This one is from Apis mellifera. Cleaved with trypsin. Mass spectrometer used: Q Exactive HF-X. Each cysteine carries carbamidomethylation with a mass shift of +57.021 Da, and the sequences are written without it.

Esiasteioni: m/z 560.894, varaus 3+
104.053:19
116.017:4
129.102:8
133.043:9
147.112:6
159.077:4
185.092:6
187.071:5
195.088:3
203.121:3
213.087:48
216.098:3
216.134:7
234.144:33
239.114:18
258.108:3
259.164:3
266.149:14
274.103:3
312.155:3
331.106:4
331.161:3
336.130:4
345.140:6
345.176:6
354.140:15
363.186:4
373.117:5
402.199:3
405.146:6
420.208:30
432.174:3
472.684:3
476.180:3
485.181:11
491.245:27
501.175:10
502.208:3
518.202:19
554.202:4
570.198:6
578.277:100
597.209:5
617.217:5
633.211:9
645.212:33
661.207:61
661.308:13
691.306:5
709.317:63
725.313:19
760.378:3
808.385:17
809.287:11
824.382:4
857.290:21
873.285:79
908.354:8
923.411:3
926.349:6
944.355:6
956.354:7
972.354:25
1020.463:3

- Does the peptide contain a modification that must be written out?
  Yes, oxidation on M4.

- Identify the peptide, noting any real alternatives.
  1. THDM(ox)CPDVMSAGESK	0.99

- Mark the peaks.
  104.053 (imm M), 129.102 (y_1-H2O+), 133.043 (imm C(cam)), 147.112 (y_1+), 159.077 (SA internal), 185.092 (PD-CO internal), 187.071 (GE internal), 213.087 (PD internal), 216.098 (SAG internal), 216.134 (y_2-H2O+), 234.144 (y_2+), 239.114 (b_2+), 258.108 (AGE internal), 274.103 (GES internal), 312.155 (PDV internal), 331.106 (b_5++), 336.130 (b_3-H2O+), 345.140 (SAGE internal), 345.176 (y_3-H2O+), 354.140 (b_3+), 363.186 (y_3+), 373.117 (CPD internal), 402.199 (y_4-H2O+), 420.208 (y_4+), 491.245 (y_5+), 501.175 (b_4+), 578.277 (y_6+), 597.209 (b_5-CH4SO+), 633.211 (a_5+), 661.207 (b_5+), 691.306 (y_7-H2O+), 709.317 (y_7+), 808.385 (y_8+), 809.287 (b_7-CH4SO+), 873.285 (b_7+), 908.354 (b_8-CH4SO+), 923.411 (y_9+), 944.355 (a_8+), 972.354 (b_8+), 1020.463 (y_10+)

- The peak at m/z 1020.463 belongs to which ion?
  It is y_10+ at m/z 1020.463: the last 10 residues (PDVMSAGESK), charge 1+.

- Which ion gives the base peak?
  The ion y_6+ gives the peak at m/z 578.277; it corresponds to the last 6 residues (SAGESK), charge 1+.

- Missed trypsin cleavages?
  Zero missed sites.

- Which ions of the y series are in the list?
  y1, y2, y3, y4, y5, y6, y7, y8, y9 and y10.